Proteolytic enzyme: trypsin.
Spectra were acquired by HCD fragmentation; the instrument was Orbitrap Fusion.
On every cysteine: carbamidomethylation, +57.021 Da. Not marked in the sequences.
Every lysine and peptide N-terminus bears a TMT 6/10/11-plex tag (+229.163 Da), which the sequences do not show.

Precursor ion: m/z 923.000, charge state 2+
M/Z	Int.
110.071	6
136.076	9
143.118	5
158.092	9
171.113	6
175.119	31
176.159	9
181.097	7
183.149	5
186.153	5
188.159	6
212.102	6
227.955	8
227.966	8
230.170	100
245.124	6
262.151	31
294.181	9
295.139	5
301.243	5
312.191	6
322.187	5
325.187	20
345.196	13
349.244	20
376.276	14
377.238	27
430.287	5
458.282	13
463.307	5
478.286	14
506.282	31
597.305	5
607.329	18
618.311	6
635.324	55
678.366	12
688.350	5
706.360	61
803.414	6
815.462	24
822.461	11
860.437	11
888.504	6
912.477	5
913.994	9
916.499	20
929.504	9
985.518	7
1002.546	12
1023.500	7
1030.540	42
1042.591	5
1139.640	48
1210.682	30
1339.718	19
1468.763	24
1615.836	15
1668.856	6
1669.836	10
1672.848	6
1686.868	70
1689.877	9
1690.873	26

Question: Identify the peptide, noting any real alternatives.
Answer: FEEAPLNPTLLESR
Assignment confidence: 99%

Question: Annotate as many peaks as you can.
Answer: 230.170 is tag ion, 706.360 is b(4), 635.324 is b(3), 1139.640 is y(10), 1030.540 is b(7), 506.282 is b(2), 175.119 is y(1), 262.151 is y(2), 1210.682 is y(11), 377.238 is b(1), 815.462 is y(7), 1468.763 is y(13), 349.244 is a(1), 325.187 is int PLN, 916.499 is b(6), 1339.718 is y(12), 607.329 is a(3), 478.286 is a(2), 678.366 is a(4), 1002.546 is a(7), 294.181 is int PTL-H2O, 913.994 is p-H2O^2, 929.504 is y(8), 158.092 is y(1)-NH3, 803.414 is b(5), 312.191 is int PTL, 245.124 is y(2)-NH3, 212.102 is int NP, 888.504 is a(6), 1042.591 is y(9), 912.477 is y(8)-NH3, 688.350 is b(4)-H2O